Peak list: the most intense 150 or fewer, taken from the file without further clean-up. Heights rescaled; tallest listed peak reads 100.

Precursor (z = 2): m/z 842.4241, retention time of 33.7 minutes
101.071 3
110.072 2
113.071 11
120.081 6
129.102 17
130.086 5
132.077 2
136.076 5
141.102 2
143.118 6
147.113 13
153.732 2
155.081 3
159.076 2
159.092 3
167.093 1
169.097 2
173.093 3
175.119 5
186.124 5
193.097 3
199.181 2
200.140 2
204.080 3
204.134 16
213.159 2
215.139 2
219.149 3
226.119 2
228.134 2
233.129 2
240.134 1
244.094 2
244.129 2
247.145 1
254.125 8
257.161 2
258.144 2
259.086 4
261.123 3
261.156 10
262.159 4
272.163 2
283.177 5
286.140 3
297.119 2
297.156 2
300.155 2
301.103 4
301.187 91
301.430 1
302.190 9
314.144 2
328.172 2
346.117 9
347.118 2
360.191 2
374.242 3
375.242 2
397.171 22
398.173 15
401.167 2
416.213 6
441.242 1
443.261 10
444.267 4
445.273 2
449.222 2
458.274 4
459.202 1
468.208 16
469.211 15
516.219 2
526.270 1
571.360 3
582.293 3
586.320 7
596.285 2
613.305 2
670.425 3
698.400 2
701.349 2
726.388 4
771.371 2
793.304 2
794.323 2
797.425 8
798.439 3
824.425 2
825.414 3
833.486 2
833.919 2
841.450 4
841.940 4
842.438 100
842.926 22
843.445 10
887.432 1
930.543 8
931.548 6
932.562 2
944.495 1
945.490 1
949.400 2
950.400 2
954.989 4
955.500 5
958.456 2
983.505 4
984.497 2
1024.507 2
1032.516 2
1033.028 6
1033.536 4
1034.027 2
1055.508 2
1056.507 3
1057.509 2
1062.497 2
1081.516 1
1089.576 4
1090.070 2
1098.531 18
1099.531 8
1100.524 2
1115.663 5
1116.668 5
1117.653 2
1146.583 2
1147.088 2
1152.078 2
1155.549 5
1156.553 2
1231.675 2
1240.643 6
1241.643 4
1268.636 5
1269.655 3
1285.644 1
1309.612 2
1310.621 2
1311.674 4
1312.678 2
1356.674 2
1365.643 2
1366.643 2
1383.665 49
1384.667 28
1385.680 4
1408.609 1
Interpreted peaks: y1-H2O = 129.10, y1-NH3 = 130.09, y1 = 147.11, PG internal = 155.08, immonium W = 159.09, y2-H2O = 186.12, y2 = 204.13, y3-H2O = 283.18, PTS internal = 286.14, y3 = 301.19, y3 13C = 302.19, b2 = 328.17, DGLD internal = 401.17, y4 = 416.21, b4 = 526.27, y6 = 586.32, b5 = 613.31, y7 = 701.35, b6 = 726.39, b7 = 797.43, precursor-NH3++ = 833.92, y8 = 887.43, y9 = 958.46, b8 = 983.51, b9 = 1098.53, b9 13C = 1099.53, b10 = 1155.55, b10 13C = 1156.55, a11 = 1240.64, a11 13C = 1241.64, b11 = 1268.64, y13 = 1356.67, b12-H2O = 1365.64, b12-H2O 13C = 1366.64, b12 = 1383.67, b12 13C = 1384.67, b12 13C2 = 1385.68
Likeliest peptide: (cam)-NRPTSIAWDGLDPGK
Assignment confidence: 0.70

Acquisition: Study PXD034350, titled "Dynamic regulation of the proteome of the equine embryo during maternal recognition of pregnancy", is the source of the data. This one is from Equus caballus. Sample details: material: embryo (conceptus). The protease used was trypsin. Instrument: Q Exactive HF (fragmentation by HCD).